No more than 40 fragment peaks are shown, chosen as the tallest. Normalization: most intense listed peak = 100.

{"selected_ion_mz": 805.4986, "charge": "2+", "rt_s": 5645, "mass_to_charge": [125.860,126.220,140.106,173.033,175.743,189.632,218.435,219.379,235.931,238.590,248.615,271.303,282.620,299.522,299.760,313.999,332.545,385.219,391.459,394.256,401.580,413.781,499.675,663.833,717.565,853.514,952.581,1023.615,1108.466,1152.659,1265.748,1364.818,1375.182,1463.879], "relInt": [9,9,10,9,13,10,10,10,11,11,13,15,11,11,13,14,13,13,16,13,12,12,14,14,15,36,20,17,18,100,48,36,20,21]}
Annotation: [(385.219, "b3"), (853.514, "b7"), (952.581, "b8"), (1023.615, "b9"), (1152.659, "b10"), (1265.748, "b11"), (1364.818, "b12"), (1463.879, "b13")]
Candidates, best first:
1) RIDLLIEVAELVVK: 99%
Chemical formula: C74H132N18O21
Calculated mass: 1608.9814 Da
Bonds covered: 8 of 13
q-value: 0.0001
Neutral mass: 1608.983 Da
Residues the ladder does not order: R1-D3, L4-E7

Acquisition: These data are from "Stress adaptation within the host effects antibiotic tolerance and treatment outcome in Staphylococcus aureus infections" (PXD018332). Species: Staphylococcus aureus. Recorded for this sample: extract: insoluble protein fraction, trypsin digest. Enzyme used for proteolysis: trypsin. Tandem mass spectra were obtained on Q Exactive.